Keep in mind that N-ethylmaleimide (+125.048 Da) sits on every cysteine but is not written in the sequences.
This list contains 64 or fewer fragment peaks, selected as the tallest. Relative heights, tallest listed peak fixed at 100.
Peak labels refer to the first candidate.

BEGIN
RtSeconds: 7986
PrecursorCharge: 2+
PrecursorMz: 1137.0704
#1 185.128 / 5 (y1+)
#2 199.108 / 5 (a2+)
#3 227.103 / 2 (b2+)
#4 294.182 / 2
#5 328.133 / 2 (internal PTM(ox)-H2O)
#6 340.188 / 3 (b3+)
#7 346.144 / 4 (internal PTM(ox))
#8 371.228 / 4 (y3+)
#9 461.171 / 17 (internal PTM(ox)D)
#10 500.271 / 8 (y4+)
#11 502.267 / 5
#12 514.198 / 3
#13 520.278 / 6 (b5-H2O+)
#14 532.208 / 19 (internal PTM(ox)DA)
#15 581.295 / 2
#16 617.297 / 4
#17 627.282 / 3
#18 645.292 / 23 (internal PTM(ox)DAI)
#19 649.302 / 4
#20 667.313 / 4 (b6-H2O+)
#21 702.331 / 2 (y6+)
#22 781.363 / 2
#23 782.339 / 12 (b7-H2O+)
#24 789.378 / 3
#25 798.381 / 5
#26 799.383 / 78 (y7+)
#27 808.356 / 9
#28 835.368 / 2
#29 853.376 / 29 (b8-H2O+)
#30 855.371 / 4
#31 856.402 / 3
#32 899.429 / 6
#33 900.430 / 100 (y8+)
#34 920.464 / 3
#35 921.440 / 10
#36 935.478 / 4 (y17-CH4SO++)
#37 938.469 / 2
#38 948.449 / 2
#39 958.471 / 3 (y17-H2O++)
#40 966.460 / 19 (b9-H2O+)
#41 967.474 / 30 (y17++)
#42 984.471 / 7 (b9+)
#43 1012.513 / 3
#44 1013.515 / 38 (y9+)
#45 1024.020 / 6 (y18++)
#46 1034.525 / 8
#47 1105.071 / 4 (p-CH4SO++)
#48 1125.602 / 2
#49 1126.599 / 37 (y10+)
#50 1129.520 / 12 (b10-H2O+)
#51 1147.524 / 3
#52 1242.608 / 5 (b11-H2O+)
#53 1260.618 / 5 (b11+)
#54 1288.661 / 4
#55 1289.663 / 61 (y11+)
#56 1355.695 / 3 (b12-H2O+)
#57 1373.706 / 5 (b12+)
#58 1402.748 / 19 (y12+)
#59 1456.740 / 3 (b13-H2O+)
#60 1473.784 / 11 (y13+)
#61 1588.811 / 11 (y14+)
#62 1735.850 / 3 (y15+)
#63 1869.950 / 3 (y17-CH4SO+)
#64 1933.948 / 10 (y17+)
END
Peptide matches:
1) EPLPTM(ox)DAIYLITPSDESVR(+10) (very high, 99%)
Modified residues: oxidation on M6 and a heavy SILAC label on R20
Chemical formula: C93[13C]6H159N19[15N]4O35S
Monoisotopic mass: 2272.1172 Da
Intensity explained: 87%

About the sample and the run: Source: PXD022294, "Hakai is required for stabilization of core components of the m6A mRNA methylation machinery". The sample was prepared from Drosophila melanogaster. Cleavage enzyme: trypsin. Fragmentation by HCD; spectra measured on Q Exactive Plus.